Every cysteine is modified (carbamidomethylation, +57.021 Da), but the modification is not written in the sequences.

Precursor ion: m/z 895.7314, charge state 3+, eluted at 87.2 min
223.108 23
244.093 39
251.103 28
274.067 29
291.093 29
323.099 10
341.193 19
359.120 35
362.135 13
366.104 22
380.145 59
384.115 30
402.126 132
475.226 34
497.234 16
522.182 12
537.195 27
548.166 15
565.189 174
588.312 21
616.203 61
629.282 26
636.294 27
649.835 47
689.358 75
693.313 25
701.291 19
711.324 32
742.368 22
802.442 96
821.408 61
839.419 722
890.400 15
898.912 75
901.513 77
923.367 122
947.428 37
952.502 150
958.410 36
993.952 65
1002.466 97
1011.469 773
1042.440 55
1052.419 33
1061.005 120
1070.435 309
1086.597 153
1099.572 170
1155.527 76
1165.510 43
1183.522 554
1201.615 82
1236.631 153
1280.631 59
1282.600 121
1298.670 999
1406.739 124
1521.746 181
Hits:
1. (carb)-DDQYVPQCDDLGHFIPLQCHGK: 70%
Ions assigned:
| m/z | ion |
|---|---|
| 1011.469 | y17++ |
| 839.419 | y7+ |
| 565.189 | b4+ |
| 1099.572 | y9+ |
| 1236.631 | y10+ |
| 952.502 | y8+ |
| 402.126 | b3+ |
| 1406.739 | y12+ |
| 1061.005 | y18++ |
| 1002.466 | y17-H2O++ |
| 898.912 | y15++ |
| 616.203 | int(PQCDD) |
| 244.093 | int(DQ) |
| 384.115 | b3-H2O+ |
| 274.067 | b2+ |
| 636.294 | int(PLQCH) |
| 537.195 | a4+ |
| 629.282 | y5+ |
| 693.313 | int(PLQCHG) |
| 742.368 | y6+ |
| 341.193 | y3+ |
| 548.166 | b4-NH3+ |
| 890.400 | y15-NH3++ |

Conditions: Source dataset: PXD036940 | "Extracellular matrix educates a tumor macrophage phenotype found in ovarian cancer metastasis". Sample organism: Homo sapiens. Peptides were produced with trypsin as the protease. Mass spectrometer used: Q Exactive.